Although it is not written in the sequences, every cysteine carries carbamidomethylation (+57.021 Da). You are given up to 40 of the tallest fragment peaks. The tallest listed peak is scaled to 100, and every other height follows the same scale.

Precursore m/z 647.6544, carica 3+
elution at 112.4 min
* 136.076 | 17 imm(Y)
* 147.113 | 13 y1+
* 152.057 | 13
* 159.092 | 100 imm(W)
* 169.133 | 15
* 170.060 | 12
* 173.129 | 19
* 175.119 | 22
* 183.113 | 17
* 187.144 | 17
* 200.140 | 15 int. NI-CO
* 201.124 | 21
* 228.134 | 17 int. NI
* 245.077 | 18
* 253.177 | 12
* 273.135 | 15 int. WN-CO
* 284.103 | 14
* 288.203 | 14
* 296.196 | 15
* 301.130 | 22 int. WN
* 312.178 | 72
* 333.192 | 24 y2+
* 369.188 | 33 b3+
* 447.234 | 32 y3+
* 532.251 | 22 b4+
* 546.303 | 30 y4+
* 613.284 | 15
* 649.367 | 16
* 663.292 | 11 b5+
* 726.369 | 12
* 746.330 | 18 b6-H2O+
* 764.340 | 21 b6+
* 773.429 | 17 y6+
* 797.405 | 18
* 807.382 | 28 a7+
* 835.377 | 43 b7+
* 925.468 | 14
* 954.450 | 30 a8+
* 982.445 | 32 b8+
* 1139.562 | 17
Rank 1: RPDYMTAFWNIVNWK
Chance of being right: 99%
Modifications: none
Formula: C92H129N23O22S
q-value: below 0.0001
From protein: Superoxide dismutase [Mn/Fe] 2 (sodM, P66830)
Precursor neutral mass: 1939.941 Da
Residues whose order the peaks leave open: R1-D3, N10-I11

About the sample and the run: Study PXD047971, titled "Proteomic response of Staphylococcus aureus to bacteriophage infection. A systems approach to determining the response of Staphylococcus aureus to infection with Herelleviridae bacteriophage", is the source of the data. The sample was prepared from Staphylococcus aureus. Sample conditions: strain: SA191REV (sequence type 239); material: cells; medium: LB. The peptides result from digestion with trypsin. The spectra were recorded on Q Exactive HF.